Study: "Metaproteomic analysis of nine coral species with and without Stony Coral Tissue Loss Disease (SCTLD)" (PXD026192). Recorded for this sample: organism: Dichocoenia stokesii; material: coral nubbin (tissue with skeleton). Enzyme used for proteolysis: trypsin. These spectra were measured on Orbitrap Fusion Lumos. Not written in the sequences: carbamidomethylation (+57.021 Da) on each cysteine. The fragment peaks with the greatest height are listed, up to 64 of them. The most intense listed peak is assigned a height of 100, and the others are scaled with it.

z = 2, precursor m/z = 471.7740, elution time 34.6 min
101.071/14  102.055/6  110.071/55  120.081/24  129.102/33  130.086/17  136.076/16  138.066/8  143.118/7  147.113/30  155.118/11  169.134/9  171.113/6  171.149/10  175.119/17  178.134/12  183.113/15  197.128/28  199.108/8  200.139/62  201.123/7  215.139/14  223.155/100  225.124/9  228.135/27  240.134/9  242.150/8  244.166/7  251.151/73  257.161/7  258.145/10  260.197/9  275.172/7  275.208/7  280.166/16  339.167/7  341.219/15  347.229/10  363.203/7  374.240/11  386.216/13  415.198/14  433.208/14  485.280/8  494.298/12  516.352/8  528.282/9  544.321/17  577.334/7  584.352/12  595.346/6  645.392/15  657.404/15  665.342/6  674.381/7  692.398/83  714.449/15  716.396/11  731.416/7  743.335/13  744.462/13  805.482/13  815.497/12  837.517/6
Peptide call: HLPTFSLK 98%
Modified residues: none
Calculated mass: 941.5335 Da
Explained intensity: 49%
Order taken from the database: none
Peak assignments: imm(H) = 110.071; imm(F) = 120.081; y1-H2O = 129.102; y1-NH3 = 130.086; y1 = 147.113; internal PT-CO = 171.113; internal SL-H2O = 183.113; internal PT = 199.108; internal SL = 201.123; a2 = 223.155; b2 = 251.151; y2 = 260.197; y3 = 347.229; internal PTFS = 433.208; y4 = 494.298; y5-H2O = 577.334; y5 = 595.346; b6-H2O = 665.342; y6 = 692.398; y7 = 805.482